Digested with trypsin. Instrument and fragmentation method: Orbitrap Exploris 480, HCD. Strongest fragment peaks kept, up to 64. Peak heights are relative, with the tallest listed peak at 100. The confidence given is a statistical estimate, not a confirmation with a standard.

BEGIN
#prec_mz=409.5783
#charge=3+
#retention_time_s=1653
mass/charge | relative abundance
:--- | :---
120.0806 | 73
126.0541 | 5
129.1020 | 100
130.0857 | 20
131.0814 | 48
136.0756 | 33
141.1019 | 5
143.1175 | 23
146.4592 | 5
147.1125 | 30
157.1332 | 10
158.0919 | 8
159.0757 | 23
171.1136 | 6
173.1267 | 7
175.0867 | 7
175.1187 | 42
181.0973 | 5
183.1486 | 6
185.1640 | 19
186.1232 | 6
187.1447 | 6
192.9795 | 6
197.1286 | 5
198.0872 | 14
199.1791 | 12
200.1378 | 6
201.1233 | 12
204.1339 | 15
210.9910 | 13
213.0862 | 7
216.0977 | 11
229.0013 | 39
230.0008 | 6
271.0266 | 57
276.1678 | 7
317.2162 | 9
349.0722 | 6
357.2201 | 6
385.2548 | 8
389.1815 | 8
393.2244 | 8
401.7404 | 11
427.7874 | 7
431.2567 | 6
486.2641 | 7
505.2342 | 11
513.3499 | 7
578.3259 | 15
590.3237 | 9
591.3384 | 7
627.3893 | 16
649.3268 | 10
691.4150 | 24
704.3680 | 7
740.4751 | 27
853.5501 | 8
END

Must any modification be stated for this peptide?
None to report.

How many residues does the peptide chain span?
The peptide is 12 residues long.

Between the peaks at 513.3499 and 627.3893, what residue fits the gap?
The gap amounts to 114.0394; the matching residue is asparagine (N) at residue mass 114.0429.

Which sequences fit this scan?
SAGSALLNKPLR - 0.99

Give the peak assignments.
ion	m/z
a2	131.0814
y1	175.1187
y6	740.4751
b2	159.0757
y5	627.3893
b3-H2O	198.0872
b3	216.0977
y1-NH3	158.0919
y3	385.2548
y7	853.5501
y4	513.3499
Apparently also in the isolation window: KLFNLGK [z=2] - y1 147.1125, y2 204.1339, y3 317.2162, y4 431.2567, y5 578.3259, y6 691.4150